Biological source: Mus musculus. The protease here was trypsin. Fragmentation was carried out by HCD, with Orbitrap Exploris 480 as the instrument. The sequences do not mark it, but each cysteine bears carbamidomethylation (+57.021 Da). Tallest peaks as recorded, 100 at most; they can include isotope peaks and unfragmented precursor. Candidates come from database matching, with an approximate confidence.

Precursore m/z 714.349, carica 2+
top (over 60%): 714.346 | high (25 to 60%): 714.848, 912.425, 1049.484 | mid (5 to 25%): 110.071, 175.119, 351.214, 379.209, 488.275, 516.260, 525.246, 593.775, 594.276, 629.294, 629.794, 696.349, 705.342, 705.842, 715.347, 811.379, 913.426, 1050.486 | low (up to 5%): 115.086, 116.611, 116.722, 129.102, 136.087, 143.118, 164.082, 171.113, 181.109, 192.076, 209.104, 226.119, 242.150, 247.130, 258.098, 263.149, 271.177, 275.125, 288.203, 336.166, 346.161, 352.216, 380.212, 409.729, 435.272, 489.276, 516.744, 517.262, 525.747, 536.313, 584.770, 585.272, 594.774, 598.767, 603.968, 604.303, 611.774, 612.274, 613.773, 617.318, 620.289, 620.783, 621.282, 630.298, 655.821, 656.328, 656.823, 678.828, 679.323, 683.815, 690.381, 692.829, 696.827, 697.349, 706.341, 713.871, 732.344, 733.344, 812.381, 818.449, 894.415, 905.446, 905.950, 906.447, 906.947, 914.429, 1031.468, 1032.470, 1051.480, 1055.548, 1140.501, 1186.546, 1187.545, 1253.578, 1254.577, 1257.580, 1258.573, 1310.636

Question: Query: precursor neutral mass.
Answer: 1426.683 Da, which is the difference m/z − 1.00728 multiplied by 2.

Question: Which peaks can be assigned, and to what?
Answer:
175.119: y1 +R
288.203: y2 +I
435.272: y3 +F
696.349: y5 +CT
811.379: y6 +D
912.425: y7 +T
1049.484: y8 +H
525.246: y8 2+
1186.546: y9 +H
593.775: y9 2+
1257.580: y10 +A
629.294: y10 2+
678.828: y11 2+ +V
171.113: b2 +AV
242.150: b3 +A
379.209: b4 +H
617.318: b6 +HT
732.344: b7 +D
1253.578: b11
271.177: y2-NH3
894.415: y7-H2O
1031.468: y8-H2O
584.770: y9-H2O 2+
620.289: y10-H2O 2+
143.118: a2
351.214: a4
705.342: p-H2O 2+
714.346: p 2+
181.109: internal-AH-CO
209.104: internal-AH
247.130: internal-HH-CO
275.125: internal-HH
346.161: internal-AHH
110.071: immonium H
352.216: a4 isotope
380.212: b4 isotope
525.747: y8 2+ isotope
585.272: y9-H2O 2+ isotope
594.276: y9 2+ isotope
594.774: y9 2+ 2nd isotope
629.794: y10 2+ isotope
630.298: y10 2+ 2nd isotope
697.349: y5 isotope
705.842: p-H2O 2+ isotope
706.341: p-H2O 2+ 2nd isotope
714.848: p 2+ isotope
715.347: p 2+ 2nd isotope
733.344: b7 isotope
812.381: y6 isotope
913.426: y7 isotope
914.429: y7 2nd isotope
1032.470: y8-H2O isotope
1050.486: y8 isotope
1187.545: y9 isotope
1254.577: b11 isotope
1258.573: y10 isotope

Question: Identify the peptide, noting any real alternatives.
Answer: AVAHHTDCTFIR
P(correct): 99%

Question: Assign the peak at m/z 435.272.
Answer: The peak at m/z 435.272 comes from y3, that is, the last 3 residues (FIR), charge 1+.

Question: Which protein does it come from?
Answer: 26S proteasome regulatory subunit 8 (Psmc5, P62196), residues 202 to 213.